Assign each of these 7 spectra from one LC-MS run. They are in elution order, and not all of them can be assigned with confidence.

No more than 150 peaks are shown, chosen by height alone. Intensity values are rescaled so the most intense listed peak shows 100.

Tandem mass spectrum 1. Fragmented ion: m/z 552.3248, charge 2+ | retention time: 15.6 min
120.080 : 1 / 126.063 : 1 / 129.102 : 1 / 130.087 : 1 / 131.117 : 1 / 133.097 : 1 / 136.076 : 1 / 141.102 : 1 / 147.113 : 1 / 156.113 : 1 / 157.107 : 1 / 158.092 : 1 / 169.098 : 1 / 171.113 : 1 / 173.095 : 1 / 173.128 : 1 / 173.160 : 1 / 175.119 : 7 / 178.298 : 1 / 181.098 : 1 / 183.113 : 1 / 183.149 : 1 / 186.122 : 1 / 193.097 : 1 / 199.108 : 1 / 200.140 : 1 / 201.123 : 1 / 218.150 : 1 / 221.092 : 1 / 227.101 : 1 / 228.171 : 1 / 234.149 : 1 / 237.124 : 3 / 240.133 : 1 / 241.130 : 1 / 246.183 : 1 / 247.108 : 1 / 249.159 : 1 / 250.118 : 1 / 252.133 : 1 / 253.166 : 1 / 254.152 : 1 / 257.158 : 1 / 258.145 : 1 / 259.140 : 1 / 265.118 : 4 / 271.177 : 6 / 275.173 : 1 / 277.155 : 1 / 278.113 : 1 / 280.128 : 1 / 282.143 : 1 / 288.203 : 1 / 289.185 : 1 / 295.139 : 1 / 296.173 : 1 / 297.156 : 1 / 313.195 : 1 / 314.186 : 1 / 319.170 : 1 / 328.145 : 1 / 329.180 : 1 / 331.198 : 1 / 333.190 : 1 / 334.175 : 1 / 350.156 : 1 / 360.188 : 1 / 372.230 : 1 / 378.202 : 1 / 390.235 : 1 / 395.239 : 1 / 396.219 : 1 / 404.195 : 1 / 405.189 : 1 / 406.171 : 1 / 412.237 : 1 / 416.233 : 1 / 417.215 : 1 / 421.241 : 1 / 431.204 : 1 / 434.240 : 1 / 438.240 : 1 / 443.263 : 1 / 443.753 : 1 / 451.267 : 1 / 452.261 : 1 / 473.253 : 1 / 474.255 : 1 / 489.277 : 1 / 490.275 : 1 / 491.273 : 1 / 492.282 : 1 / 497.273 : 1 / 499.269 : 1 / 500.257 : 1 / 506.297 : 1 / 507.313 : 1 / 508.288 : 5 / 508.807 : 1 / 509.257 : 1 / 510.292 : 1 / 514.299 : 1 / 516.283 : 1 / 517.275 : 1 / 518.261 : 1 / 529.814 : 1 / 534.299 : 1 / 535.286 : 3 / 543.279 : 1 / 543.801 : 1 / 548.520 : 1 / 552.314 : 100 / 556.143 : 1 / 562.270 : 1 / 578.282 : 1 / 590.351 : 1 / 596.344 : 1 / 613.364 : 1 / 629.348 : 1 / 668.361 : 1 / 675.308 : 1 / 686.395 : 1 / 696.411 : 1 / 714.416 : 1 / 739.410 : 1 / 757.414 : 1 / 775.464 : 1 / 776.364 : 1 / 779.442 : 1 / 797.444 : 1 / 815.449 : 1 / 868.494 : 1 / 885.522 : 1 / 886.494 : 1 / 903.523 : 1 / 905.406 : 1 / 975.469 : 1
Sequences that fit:
#1 SLQK(cam)VTTAAK - 90%
Molecular formula: C47H86N14O16; Bond coverage: 9 of 9
Fragment ions: 129.102 y1-H2O, 130.087 y1-NH3, 147.113 y1, 173.128 a2, 183.113 b2-H2O, 200.140 y2-H2O, 201.123 b2, 218.150 y2, 271.177 y3-H2O, 289.185 y3, 329.180 b3, 372.230 y4-H2O, 390.235 y4, 443.263 y8-H2O²⁺, 443.753 b8²⁺, 452.261 y8²⁺, 491.273 y5, 497.273 b4-NH3, 508.807 y9²⁺, 514.299 b4, 543.801 parent-NH3²⁺, 590.351 y6, 596.344 b5-NH3, 613.364 b5, 696.411 b6-H2O, 714.416 b6, 775.464 y7, 797.444 b7-H2O, 815.449 b7, 868.494 b8-H2O, 885.522 y8-H2O, 886.494 b8, 903.523 y8

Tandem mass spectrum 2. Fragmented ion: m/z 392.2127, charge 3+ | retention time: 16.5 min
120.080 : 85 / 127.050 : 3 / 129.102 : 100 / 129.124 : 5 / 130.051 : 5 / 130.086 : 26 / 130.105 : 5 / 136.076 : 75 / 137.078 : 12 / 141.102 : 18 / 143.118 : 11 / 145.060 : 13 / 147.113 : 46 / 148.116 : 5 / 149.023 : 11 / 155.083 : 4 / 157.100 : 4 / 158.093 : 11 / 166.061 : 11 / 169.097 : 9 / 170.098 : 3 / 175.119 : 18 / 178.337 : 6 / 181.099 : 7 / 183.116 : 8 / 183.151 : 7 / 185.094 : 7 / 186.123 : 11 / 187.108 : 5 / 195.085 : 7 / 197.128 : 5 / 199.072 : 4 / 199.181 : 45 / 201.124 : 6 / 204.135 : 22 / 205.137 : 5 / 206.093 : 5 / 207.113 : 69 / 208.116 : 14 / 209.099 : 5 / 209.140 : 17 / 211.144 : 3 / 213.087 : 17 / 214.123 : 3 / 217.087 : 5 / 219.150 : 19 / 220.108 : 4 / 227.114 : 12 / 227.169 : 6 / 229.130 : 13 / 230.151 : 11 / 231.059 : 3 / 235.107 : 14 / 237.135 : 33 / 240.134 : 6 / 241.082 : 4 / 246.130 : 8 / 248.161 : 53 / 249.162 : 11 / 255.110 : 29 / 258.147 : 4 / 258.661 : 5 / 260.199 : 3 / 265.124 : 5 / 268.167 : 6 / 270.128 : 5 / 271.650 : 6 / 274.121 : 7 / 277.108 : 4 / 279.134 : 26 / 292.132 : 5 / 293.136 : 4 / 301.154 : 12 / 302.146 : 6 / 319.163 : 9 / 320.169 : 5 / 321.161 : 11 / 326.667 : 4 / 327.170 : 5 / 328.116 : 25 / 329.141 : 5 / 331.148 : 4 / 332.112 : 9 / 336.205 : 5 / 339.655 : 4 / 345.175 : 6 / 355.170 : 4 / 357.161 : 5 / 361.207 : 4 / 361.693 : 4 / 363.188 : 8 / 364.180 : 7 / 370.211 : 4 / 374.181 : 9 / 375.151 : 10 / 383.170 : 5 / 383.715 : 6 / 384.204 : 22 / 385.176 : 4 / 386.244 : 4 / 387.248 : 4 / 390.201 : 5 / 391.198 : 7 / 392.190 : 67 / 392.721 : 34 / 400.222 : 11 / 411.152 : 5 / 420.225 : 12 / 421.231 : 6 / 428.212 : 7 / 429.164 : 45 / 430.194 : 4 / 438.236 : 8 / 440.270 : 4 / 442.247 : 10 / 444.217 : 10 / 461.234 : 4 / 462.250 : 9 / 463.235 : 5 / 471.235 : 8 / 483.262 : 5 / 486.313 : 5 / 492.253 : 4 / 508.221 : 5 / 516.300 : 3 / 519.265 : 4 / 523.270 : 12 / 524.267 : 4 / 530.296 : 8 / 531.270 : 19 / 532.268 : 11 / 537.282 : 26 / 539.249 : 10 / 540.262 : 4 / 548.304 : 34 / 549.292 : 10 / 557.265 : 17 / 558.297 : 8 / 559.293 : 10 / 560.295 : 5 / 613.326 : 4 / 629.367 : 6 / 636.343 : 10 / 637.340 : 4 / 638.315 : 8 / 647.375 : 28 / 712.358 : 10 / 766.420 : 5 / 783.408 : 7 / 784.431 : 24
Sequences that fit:
#1 GSFVHVK(cam)DTK - 75%
Fragment ions: 120.080 imm. F, 127.050 b2-H2O, 129.102 y1-H2O, 130.086 y1-NH3, 145.060 b2, 147.113 y1, 148.116 y1 iso1, 230.151 y2-H2O, 248.161 y2, 249.162 y2 iso1, 274.121 b3-H2O, 292.132 b3, 336.205 int VHV, 345.175 y3-H2O, 363.188 y3, 383.715 y6-H2O²⁺, 384.204 y6-NH3²⁺, 400.222 int VK(cam)D, 442.247 y7²⁺, 471.235 int SFVH, 530.296 y4-H2O, 531.270 y4-NH3, 548.304 y4, 559.293 y9²⁺, 629.367 y5-H2O, 647.375 y5, 766.420 y6-H2O, 784.431 y6

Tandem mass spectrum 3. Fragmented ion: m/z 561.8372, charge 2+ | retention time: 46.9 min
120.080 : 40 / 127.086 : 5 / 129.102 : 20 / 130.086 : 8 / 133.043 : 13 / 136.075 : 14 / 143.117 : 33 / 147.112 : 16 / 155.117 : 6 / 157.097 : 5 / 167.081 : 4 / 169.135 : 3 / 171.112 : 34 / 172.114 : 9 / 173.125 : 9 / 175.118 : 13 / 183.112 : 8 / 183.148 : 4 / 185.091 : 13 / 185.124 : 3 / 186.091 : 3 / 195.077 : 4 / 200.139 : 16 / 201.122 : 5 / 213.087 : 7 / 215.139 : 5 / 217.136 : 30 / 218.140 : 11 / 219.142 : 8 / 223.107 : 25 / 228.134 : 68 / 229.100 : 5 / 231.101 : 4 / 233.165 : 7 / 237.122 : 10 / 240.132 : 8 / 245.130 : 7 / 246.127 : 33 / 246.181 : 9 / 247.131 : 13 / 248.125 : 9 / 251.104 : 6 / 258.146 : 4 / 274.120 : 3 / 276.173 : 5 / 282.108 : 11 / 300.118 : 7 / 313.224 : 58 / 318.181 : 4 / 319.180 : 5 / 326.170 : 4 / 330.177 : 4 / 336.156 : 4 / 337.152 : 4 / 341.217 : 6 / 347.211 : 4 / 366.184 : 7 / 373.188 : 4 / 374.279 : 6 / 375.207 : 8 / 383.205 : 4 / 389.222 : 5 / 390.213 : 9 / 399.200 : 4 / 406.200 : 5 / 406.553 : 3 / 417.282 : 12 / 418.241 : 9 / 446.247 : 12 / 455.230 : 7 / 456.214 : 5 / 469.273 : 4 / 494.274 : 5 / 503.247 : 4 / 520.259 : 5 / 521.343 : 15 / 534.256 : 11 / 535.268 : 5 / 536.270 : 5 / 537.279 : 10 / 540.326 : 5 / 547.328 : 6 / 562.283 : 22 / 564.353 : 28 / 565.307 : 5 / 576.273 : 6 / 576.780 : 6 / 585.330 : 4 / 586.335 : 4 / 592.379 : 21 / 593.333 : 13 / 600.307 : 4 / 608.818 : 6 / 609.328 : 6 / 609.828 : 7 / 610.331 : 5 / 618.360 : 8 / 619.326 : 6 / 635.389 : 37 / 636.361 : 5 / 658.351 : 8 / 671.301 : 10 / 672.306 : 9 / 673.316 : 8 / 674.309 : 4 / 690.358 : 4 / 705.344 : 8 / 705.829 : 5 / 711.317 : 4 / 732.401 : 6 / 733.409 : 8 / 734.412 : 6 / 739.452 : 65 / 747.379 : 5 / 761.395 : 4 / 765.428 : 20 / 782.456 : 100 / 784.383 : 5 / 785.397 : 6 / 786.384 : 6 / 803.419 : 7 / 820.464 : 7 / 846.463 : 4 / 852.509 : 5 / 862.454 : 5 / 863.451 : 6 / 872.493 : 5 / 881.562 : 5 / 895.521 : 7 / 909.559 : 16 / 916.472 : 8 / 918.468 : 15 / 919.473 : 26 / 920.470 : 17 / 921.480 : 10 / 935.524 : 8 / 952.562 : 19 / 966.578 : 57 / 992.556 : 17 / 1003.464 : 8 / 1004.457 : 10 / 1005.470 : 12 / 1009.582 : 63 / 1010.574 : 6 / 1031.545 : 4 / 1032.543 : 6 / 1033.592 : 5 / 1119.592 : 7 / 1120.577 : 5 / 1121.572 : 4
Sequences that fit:
#1 IGGIFAFK(carb)VK - 90%
Molecular formula: C55H87N13O12; Bond coverage: 9 of 9
Fragment ions: 120.080 imm. F, 129.102 y1-H2O, 130.086 y1-NH3, 143.117 a2, 147.112 y1, 171.112 b2, 172.114 b2 iso1, 200.139 a3, 228.134 b3, 246.181 y2, 313.224 a4, 318.181 int GIF, 341.217 b4, 366.184 int FAF, 390.213 int AFK(carb), 417.282 y3, 537.279 int FAFK(carb), 547.328 y4-NH3, 564.353 y4, 618.360 y5-NH3, 635.389 y5, 765.428 y6-NH3, 782.456 y6, 935.524 y8-NH3, 952.562 y8, 992.556 y9-NH3, 1009.582 y9

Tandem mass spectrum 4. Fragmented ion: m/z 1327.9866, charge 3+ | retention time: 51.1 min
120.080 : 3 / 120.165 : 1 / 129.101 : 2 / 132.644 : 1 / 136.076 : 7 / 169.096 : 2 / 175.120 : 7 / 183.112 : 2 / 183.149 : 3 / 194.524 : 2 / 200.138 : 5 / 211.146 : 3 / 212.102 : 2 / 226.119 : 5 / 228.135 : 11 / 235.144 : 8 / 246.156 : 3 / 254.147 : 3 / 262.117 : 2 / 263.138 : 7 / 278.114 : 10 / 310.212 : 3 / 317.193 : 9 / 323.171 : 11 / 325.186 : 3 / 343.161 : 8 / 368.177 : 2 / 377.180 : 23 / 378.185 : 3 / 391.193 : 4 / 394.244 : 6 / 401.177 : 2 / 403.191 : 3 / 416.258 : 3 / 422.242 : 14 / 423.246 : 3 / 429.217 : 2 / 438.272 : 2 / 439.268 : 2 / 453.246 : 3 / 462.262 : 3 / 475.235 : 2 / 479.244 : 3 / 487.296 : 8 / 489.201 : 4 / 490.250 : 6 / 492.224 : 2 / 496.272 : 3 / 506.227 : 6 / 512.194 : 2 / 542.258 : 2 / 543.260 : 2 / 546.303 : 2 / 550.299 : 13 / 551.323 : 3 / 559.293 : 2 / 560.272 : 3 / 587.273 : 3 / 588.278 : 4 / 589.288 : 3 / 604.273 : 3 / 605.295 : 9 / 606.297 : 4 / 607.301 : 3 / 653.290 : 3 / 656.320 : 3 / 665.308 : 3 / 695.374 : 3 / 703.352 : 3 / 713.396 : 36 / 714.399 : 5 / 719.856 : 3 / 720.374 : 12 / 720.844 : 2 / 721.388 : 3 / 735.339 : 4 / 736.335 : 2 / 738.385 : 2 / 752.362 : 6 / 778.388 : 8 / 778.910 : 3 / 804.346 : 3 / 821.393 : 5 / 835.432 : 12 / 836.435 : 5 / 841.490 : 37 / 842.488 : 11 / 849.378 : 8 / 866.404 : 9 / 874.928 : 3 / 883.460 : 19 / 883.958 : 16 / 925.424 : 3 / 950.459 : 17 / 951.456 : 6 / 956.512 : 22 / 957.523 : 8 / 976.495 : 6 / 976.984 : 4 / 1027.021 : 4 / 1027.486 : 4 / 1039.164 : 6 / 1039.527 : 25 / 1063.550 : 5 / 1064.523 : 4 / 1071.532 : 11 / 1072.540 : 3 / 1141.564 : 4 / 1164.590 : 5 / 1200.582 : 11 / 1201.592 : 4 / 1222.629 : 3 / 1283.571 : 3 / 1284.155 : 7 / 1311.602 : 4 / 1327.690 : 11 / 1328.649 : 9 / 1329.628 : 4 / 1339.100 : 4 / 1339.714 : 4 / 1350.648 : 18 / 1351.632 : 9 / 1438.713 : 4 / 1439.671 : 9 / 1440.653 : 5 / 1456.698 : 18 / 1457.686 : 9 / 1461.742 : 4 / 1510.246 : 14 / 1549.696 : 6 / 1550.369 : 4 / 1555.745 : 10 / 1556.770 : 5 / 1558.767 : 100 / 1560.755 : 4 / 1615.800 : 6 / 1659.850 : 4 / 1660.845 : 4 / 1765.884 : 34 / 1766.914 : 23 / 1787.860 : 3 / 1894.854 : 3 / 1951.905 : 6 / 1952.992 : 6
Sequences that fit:
#1 VYNLDFNPPQ(deam)VQGIDDITGEPLVQQEDDKPEAVAAR - 40%
#2 VYNLDFNPPQVQ(deam)GIDDITGEPLVQQEDDKPEAVAAR - 40%
The fragments leave the site open.
Fragment ions (top candidate): 120.080 imm. F, 136.076 imm. Y, 175.120 y1, 200.138 int NL-CO, 212.102 int NP, 228.135 int NL, 235.144 a2, 246.156 y2, 262.117 int FN, 263.138 b2, 278.114 int YN, 310.212 int PLV, 317.193 y3, 343.161 int NLD, 377.180 b3, 378.185 b3 iso1, 416.258 y4, 438.272 int PLVQ, 487.296 y5, 506.227 int YNLD, 587.273 b5-H2O, 588.278 b5-NH3, 605.295 b5, 606.297 b5 iso1, 656.320 y12-NH3²⁺, 695.374 y7-H2O, 713.396 y7, 714.399 y7 iso1, 719.856 y13-H2O²⁺, 735.339 b6-NH3, 752.362 b6, 778.388 y14²⁺, 841.490 y8, 842.488 y8 iso1, 849.378 b7-NH3, 866.404 b7, 874.928 y16-NH3²⁺, 883.460 y16²⁺, 883.958 y16²⁺ iso1, 956.512 y9, 957.523 y9 iso1, 976.495 y18²⁺, 1027.021 y19²⁺, 1071.532 y10, 1072.540 y10 iso1, 1200.582 y11, 1201.592 y11 iso1, 1311.602 y12-NH3, 1438.713 y13-H2O, 1439.671 y13-NH3, 1456.698 y13, 1461.742 y27²⁺, 1510.246 y28²⁺, 1555.745 y14, 1558.767 y29²⁺, 1615.800 y30²⁺, 1765.884 y16

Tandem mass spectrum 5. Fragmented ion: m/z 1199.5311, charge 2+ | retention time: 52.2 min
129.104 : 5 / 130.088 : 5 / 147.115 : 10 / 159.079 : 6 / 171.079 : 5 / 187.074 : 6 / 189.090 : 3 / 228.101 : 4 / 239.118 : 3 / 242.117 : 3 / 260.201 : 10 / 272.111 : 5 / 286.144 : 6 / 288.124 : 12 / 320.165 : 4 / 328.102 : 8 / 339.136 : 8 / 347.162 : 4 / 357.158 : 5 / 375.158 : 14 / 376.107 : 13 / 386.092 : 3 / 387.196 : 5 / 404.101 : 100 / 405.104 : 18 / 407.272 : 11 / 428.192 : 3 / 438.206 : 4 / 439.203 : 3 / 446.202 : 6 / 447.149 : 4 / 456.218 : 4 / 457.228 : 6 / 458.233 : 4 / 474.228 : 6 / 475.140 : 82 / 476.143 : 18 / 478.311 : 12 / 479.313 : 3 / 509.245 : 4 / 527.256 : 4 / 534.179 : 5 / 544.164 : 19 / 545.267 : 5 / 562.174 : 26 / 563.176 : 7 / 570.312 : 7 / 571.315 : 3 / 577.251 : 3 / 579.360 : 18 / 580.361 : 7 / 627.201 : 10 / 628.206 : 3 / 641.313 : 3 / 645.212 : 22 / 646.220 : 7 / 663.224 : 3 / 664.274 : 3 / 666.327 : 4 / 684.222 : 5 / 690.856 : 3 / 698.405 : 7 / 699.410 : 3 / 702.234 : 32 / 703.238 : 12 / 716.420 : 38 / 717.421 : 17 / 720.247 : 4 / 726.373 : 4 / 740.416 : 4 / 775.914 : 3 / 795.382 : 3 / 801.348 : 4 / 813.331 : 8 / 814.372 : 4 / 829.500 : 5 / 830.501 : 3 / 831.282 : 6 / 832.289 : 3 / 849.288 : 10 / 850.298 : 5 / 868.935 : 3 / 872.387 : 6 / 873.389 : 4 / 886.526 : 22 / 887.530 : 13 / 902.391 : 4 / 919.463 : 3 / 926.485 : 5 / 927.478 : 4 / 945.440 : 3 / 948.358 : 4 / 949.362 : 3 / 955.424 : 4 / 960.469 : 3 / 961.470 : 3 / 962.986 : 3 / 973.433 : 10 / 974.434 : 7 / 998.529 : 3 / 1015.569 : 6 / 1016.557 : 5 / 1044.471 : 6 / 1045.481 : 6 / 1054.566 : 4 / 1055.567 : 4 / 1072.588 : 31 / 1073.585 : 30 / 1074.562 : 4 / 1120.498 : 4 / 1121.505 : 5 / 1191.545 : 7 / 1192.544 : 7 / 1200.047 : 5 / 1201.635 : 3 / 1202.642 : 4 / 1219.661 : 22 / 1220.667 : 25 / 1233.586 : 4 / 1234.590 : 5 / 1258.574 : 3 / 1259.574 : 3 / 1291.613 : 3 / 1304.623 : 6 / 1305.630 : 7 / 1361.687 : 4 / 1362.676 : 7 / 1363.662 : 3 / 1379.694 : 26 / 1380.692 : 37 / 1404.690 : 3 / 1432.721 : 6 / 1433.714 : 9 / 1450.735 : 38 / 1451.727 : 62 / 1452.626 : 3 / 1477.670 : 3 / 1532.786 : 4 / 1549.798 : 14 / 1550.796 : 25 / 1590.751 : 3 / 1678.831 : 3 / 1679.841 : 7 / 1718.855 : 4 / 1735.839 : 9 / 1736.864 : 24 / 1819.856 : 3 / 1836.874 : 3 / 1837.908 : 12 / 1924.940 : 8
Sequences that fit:
#1 C(pyrocam)EMASTGEVAC(cam)FGEGIHTAFLK - 70%
Fragment ions: 129.104 y1-H2O, 130.088 y1-NH3, 147.115 y1, 159.079 int AS, 171.079 int ST-H2O, 187.074 int GE, 189.090 int ST, 239.118 int HT, 260.201 y2, 286.144 int GEV, 288.124 int TGE, 320.165 int TAF, 375.158 int STGE, 376.107 a3, 386.092 b3-H2O, 387.196 int TGEV, 404.101 b3, 405.104 b3 iso1, 407.272 y3, 457.228 int HTAF, 475.140 b4, 476.143 b4 iso1, 478.311 y4, 479.313 y4 iso1, 534.179 a5, 544.164 b5-H2O, 562.174 b5, 563.176 b5 iso1, 579.360 y5, 580.361 y5 iso1, 645.212 b6-H2O, 646.220 b6-H2O iso1, 663.224 b6, 698.405 y6-H2O, 699.410 y6-H2O iso1, 702.234 b7-H2O, 703.238 b7-H2O iso1, 716.420 y6, 717.421 y6 iso1, 720.247 b7, 829.500 y7, 830.501 y7 iso1, 831.282 b8-H2O, 832.289 b8-H2O iso1, 849.288 b8, 850.298 b8 iso1, 886.526 y8, 887.530 y8 iso1, 948.358 b9, 949.362 b9 iso1, 998.529 y9-NH3, 1015.569 y9, 1054.566 y10-H2O, 1055.567 y10-NH3, 1072.588 y10, 1073.585 y10 iso1, 1201.635 y11-H2O, 1202.642 y11-NH3, 1219.661 y11, 1220.667 y11 iso1, 1361.687 y12-H2O, 1362.676 y12-NH3, 1379.694 y12, 1380.692 y12 iso1, 1432.721 y13-H2O, 1433.714 y13-NH3, 1450.735 y13, 1451.727 y13 iso1, 1532.786 y14-NH3, 1549.798 y14, 1550.796 y14 iso1, 1678.831 y15, 1718.855 y16-NH3

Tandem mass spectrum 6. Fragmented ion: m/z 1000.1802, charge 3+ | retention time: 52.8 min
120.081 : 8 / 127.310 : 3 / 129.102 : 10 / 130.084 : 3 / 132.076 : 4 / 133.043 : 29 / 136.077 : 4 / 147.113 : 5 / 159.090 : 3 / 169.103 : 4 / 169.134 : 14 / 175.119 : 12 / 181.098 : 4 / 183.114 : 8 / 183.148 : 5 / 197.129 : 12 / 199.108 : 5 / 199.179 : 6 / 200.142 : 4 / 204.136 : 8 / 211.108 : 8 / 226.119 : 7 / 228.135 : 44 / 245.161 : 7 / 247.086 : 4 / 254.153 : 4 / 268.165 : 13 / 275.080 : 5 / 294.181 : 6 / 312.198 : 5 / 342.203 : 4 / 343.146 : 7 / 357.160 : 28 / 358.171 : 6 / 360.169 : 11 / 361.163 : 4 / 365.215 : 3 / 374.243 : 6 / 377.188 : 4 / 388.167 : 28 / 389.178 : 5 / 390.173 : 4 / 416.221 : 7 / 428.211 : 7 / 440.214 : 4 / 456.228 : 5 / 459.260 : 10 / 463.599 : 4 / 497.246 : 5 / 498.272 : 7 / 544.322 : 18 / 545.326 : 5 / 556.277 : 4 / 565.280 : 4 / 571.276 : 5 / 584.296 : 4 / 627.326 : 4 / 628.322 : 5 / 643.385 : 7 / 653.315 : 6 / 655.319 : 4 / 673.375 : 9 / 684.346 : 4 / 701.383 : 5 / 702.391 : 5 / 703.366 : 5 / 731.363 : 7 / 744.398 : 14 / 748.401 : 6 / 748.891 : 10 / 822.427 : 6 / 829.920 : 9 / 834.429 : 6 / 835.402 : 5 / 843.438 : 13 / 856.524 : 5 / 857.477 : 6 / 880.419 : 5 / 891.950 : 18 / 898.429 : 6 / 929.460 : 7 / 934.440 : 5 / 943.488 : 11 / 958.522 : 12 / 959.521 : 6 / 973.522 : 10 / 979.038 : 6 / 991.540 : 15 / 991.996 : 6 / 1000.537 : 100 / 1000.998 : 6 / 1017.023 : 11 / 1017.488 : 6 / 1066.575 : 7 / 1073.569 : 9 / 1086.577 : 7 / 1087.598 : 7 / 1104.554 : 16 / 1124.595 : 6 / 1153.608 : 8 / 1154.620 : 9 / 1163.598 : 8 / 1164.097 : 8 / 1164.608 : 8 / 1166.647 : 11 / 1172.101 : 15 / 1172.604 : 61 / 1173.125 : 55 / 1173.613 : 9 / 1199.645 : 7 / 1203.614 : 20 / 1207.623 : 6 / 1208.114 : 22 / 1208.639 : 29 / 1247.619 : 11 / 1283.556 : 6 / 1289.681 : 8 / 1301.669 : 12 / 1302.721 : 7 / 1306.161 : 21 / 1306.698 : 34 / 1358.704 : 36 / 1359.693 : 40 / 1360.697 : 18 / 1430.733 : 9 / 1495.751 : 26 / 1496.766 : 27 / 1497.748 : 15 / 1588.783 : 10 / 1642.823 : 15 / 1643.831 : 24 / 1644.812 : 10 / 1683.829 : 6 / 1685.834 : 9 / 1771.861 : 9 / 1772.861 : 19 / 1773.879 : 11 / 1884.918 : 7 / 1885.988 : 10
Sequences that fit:
#1 LNC(cam)PVAPTLFLEFHGSQ(deam)QTLAEQLQR - 70%
#2 LNC(cam)PVAPTLFLEFHGSQQ(deam)TLAEQLQR - 5%
The fragments leave the site open.
Fragment ions (top candidate): 120.081 imm. F, 133.043 imm. C(cam), 175.119 y1, 200.142 a2, 211.108 b2-NH3, 228.135 b2, 268.165 int PVA, 357.160 int C(cam)PV, 360.169 a3, 374.243 int LFL, 388.167 b3, 459.260 int PTLF, 544.322 y4, 545.326 y4 iso1, 584.296 b5, 627.326 a6, 655.319 b6, 673.375 y5, 744.398 y6, 748.891 y13²⁺, 822.427 y14²⁺, 835.402 b8-H2O, 857.477 y7, 943.488 y16²⁺, 958.522 y8, 959.521 y8 iso1, 1017.023 y17²⁺, 1073.569 y18²⁺, 1086.577 y9, 1163.598 b21²⁺, 1164.097 b21²⁺ iso1, 1164.608 b21²⁺ iso2, 1172.604 y20²⁺, 1208.114 y21²⁺, 1208.639 b11-H2O, 1306.161 y23²⁺, 1359.693 y12, 1360.697 y12 iso1, 1496.766 y13, 1643.831 y14, 1772.861 y15, 1773.879 y15 iso1

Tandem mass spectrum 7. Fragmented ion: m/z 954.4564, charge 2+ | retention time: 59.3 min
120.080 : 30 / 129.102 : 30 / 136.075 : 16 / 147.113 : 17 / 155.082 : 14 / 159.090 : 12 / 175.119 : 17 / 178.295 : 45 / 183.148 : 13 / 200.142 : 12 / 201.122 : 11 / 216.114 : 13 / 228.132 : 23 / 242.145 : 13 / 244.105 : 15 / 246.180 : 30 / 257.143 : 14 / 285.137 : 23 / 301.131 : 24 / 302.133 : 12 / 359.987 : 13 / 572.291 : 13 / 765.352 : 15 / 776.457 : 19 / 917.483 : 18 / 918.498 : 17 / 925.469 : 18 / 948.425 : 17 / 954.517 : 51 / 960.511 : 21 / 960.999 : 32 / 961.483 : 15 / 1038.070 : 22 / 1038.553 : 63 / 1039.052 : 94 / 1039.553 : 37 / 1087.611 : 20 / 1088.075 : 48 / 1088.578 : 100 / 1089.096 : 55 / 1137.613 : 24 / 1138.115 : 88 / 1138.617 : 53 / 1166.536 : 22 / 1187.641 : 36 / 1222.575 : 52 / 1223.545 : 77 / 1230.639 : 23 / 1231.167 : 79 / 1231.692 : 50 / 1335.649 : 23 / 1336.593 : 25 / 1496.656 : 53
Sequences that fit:
#1 GVAALC(cam)IGGGMGVAMC(cam)VQ(deam)R - 65%
Fragment ions: 129.102 a2, 175.119 y1, 200.142 a3, 228.132 b3, 572.291 b6, 765.352 y6, 1166.536 y11, 1223.545 y12, 1336.593 y13, 1496.656 y14

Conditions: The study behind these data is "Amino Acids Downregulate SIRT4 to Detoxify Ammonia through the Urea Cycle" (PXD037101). The origin of the sample is Mus musculus. Sample conditions: material: liver; extract: carbamyl-lysine peptide immunoenrichment. Cleavage enzyme: trypsin. Instrument: Orbitrap Fusion Lumos, HCD.